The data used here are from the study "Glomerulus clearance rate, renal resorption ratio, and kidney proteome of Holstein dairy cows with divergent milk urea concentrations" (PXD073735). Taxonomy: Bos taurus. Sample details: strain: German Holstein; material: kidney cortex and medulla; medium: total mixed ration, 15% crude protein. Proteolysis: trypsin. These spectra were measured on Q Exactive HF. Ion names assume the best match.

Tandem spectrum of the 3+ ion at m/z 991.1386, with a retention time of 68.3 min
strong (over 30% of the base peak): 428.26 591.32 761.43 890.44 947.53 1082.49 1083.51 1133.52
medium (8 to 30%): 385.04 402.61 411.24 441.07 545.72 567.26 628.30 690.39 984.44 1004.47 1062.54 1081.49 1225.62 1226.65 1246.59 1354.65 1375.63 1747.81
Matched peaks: y(4) = 428.26, y(5) = 591.32, y(6) = 690.39, y(7) = 761.43, y(9) = 947.53, y(10) = 1062.54, y(11) = 1225.62, y(12) = 1354.65, b(5) = 628.30, b(7) = 890.44, b(8) = 1004.47, b(9) = 1133.52, b(9)²⁺ = 567.26, b(10) = 1246.59, b(11) = 1375.63, y(4)-NH3 = 411.24, y(19)-NH3²⁺ = 1082.49
Proposed peptide: REDNLYVNELENQEYDSVAVYPVGR
Conf.: 99%
Modifications: none; Elemental formula: C129H195N35O46; Matched intensity: 78%; Bond coverage: 14 of 24; Protein match: Chloride intracellular channel protein 5 (CLIC5, P35526); Residues: 42-66; Species: Bos taurus; Measured neutral mass: 2970.394 Da; Stretches of unproven order: R1-L5, Y6-V7, N12-Q13, S17-V18, P22-R25